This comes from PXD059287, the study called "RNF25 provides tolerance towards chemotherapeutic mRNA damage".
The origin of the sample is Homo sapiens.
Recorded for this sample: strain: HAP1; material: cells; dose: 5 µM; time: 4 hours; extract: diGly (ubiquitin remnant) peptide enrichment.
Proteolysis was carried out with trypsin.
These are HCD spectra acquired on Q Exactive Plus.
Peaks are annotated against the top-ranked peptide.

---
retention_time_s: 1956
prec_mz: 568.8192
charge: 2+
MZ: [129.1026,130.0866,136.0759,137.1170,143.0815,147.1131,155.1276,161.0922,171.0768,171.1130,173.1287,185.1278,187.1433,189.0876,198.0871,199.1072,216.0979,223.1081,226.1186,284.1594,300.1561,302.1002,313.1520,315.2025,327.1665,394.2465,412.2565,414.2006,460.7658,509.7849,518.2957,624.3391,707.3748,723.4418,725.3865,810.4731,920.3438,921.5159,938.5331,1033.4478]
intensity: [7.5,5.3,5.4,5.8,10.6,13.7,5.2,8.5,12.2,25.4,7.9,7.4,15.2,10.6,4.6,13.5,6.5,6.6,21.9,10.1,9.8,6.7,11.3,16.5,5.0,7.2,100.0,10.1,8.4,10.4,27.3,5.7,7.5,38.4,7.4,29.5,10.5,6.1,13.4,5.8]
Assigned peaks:
y1 +K	147.1131
y3 +PA	315.2025
y4 +P	412.2565
y7 +PTL	723.4418
y8 +S	810.4731
y9 +Q	938.5331
y10++ +P	518.2957
b2 +TP	199.1072
b3 +Q	327.1665
b4 +S	414.2006
b7 +PTL	725.3865
y1-H2O	129.1026
y1-NH3	130.0866
y4-H2O	394.2465
y9-NH3	921.5159
y9-H2O++	460.7658
y10-NH3++	509.7849
b7-H2O	707.3748
a2	171.1130
int. QS-H2O	198.0871
int. QS	216.0979
int. PQ	226.1186
int. PQS	313.1520
int. PQSPTL	624.3391
Shortlist:
1) TPQSPTLPPAK (99%)
Molecular formula: C51H85N13O16
Mass error: +0.1 ppm
Explained intensity: 74%
Bond coverage: 7 of 10
Protein match: Coxsackievirus and adenovirus receptor (CXADR, P78310)
Protein's organism: Homo sapiens
Precursor neutral mass: 1135.624 Da